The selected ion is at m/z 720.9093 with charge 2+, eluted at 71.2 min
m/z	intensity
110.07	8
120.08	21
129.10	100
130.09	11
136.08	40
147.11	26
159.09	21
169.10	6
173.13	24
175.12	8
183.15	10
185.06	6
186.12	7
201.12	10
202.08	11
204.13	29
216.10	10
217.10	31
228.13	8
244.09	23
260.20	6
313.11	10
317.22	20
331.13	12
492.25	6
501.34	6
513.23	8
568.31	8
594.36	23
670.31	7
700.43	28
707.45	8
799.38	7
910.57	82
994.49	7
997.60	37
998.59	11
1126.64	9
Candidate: ISNESPIAQALIGK [almost certain]
Modified residues: none
Monoisotopic mass: 1439.7984 Da
Cleavages seen: 9 of 13
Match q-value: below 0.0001
From protein: Transcription elongation factor GreA (greA, Q8DSP7)
Position in protein: 121-134
Taxon: Streptococcus mutans
Precursor neutral mass: 1439.804 Da
Order not shown by the fragments: I1-S2, P6-I7, A8-Q9, A10-L11
What each peak is: 129.10 y1-H2O, 130.09 y1-NH3, 147.11 y1, 173.13 a2, 186.12 y2-H2O, 201.12 b2, 202.08 int. SN, 204.13 y2, 216.10 int. NE-CO, 244.09 int. NE, 313.11 int. SNE-H2O, 317.22 y3, 331.13 int. SNE, 501.34 y5, 513.23 b5-H2O, 594.36 int. PIAQAL, 700.43 y7, 910.57 y9, 994.49 b10-NH3, 997.60 y10, 1126.64 y11

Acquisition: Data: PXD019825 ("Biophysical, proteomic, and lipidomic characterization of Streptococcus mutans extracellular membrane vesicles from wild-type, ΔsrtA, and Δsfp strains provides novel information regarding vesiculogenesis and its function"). Material from Streptococcus mutans serotype C was analysed. Bligh and Dyer protein extraction, trypsin/Lys-C digestion, nanoLC on C18 with a 260 min gradient, Q Exactive HF Orbitrap, label-free, data-dependent acquisition. Conditions of this sample: material: cytoplasmic membrane; medium: Terleckyj defined medium; genotype: srtA deletion. The proteins underwent trypsin digestion. Mass spectrometer: Q Exactive HF.